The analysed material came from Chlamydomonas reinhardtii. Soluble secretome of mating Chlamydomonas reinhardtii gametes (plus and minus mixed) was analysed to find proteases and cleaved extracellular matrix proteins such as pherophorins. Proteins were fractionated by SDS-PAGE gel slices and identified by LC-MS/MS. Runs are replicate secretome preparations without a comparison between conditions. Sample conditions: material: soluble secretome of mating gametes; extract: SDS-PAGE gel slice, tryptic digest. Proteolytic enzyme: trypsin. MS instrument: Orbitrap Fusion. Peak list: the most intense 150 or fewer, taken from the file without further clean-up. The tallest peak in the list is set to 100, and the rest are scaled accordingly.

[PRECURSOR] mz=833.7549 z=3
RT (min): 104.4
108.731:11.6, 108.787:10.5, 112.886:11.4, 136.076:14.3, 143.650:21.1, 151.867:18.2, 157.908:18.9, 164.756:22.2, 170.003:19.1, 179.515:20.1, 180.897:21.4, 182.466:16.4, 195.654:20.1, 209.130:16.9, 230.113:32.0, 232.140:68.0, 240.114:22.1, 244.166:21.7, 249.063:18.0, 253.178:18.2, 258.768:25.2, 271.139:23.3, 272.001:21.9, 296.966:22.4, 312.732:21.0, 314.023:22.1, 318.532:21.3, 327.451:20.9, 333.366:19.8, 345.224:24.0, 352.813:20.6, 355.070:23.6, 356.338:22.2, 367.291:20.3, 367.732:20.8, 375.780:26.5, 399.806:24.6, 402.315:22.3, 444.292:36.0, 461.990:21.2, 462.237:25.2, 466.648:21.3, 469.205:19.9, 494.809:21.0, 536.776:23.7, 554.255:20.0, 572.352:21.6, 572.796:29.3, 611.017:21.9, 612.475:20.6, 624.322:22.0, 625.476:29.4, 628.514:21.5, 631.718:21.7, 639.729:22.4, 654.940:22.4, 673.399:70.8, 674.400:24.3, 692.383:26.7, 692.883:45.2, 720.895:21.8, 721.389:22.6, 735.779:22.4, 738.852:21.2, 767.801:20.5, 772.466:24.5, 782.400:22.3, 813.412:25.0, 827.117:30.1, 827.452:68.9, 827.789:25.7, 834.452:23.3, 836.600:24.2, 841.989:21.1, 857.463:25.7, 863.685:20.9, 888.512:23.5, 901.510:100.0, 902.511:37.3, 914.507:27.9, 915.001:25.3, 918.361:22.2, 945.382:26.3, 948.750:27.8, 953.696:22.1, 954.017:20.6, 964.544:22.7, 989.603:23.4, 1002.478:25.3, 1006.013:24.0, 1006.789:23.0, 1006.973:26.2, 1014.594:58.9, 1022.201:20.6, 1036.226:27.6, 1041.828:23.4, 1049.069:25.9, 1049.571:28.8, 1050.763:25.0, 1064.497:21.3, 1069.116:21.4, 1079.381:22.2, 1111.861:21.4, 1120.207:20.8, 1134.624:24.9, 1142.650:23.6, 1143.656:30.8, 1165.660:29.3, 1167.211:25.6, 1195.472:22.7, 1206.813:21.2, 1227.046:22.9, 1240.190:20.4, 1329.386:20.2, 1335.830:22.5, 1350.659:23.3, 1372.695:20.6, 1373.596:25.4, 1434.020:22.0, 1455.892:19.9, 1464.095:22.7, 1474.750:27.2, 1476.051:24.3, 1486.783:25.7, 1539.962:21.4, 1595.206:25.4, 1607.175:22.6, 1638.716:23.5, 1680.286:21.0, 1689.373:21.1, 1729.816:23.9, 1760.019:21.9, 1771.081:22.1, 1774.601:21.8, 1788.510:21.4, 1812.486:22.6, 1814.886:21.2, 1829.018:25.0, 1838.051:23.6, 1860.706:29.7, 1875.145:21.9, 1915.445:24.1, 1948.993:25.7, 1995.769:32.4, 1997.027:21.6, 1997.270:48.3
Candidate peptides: {"TAGAADAALADMGPGSQLEVTQVIGR": "very strong"}
Formula: C104H175N31O38S
Precursor error: -0.3 ppm
Share of listed intensity explained: 18%
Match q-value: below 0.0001
From protein: FAD-binding FR-type domain-containing protein (CHLRE_09g401515v5, A0A2K3DF08)
Position in protein: 187-212
Identified fragments:
  232.14 y2
  345.22 y3
  444.29 y4
  572.35 y5
  673.40 y6
  772.47 y7
  901.51 y8
  1014.59 y9
  1142.65 y10
  692.38 y13^2
  720.90 y14^2
  230.11 b3
  813.41 b10
  469.21 b6-18
  674.40 y6 isotope
  902.51 y8 isotope
  1143.66 y10 isotope